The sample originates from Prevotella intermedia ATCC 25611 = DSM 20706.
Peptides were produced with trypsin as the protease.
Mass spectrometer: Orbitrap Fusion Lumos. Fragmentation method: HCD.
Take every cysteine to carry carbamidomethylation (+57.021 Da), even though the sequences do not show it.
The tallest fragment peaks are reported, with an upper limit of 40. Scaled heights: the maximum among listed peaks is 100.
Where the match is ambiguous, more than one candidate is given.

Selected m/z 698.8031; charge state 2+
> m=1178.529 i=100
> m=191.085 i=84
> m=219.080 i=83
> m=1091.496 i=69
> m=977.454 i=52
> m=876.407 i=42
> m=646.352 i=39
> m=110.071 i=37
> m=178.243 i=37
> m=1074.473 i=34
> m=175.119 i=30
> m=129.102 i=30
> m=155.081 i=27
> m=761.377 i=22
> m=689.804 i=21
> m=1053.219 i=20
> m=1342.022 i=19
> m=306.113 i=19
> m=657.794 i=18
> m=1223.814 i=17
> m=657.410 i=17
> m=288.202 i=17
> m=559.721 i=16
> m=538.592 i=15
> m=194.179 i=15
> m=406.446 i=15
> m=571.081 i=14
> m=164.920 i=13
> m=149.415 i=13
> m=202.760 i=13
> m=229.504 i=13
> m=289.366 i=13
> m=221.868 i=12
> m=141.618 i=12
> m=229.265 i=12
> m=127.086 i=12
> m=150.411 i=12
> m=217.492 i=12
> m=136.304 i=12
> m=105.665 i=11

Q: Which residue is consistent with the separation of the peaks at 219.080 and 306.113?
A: The step is 87.033; serine (S) has residue mass 87.032 and matches it.

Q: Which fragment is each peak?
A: 1178.53 is y10 | 191.09 is a2 | 219.08 is b2 | 1091.50 is y9 | 977.45 is y8 | 876.41 is y7 | 646.35 is y5 | 1074.47 is y9-NH3 | 175.12 is y1 | 155.08 is b2-CH4SO | 761.38 is y6 | 689.80 is parent-H2O++ | 306.11 is b3 | 288.20 is y2

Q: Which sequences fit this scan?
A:
1. M[Oxidation]ASNTDDTEQIR, probability 0.99

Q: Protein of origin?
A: Pyridoxal phosphate homeostasis protein (CTM62_02715, A0A2D3L585), residues 154 to 165 (not unique: other genes encoding it, 12).

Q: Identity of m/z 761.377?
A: m/z 761.377 represents y6, namely the last 6 residues (DTEQIR), charge 1+.

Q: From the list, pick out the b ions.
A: b2 and b3.